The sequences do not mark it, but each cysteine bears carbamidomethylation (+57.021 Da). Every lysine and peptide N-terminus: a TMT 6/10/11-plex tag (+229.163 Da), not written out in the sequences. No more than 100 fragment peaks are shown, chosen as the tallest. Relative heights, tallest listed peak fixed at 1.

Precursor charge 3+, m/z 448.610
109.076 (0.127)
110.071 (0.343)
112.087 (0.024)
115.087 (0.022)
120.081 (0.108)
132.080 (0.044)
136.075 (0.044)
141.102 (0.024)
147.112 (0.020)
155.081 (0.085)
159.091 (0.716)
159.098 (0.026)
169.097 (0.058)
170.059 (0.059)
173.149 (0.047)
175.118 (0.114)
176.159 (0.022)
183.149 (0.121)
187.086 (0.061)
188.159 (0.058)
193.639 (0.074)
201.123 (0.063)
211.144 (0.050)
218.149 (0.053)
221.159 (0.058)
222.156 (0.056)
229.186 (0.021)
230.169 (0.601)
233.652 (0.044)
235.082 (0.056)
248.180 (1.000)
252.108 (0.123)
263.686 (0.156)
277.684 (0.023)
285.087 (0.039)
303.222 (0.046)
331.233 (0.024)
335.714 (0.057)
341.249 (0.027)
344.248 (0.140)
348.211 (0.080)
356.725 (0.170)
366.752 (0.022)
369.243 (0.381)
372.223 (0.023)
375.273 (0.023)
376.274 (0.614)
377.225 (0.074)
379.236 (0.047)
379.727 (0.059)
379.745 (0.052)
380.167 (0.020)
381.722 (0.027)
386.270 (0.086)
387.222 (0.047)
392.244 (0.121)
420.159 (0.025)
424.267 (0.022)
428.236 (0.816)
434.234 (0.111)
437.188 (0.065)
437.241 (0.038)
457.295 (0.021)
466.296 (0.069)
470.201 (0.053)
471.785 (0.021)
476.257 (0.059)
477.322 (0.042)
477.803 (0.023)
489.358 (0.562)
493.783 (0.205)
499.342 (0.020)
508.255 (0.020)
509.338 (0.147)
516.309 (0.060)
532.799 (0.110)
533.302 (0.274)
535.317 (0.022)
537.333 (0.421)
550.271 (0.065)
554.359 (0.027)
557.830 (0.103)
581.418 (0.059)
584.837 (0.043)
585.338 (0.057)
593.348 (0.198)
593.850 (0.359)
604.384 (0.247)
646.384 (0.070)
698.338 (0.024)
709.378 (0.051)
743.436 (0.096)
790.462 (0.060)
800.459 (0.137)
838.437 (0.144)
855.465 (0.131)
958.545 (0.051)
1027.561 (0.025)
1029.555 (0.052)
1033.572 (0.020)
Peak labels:
376.274,y1
489.358,y2
604.384,y3
790.462,y4
958.545,y6
386.270,b1
193.639,b1++
554.359,b3
277.684,b3++
855.465,b5
428.236,b5++
387.222,y4-NH3++
466.296,b2-NH3
233.652,b2-NH3++
537.333,b3-NH3
838.437,b5-NH3
470.201,int PAWD
112.087,imm. R-NH3
159.091,imm. W
230.169,cleaved tag
Proposed peptides:
1) RPAWDLK | firm
Molecular formula: C57[13C]8H104N14[15N]2O14; Intensity explained: 40%

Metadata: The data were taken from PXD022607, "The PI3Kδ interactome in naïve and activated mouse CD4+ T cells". Sample from Mus musculus. Conditions of this sample: material: CD4+ T cell blasts; extract: streptavidin affinity purification; mixed: p110δ-AviTag vs control pull-down, unstimulated vs TCR-stimulated. The peptides result from digestion with trypsin. Fragmentation by HCD; spectra measured on Q Exactive Plus.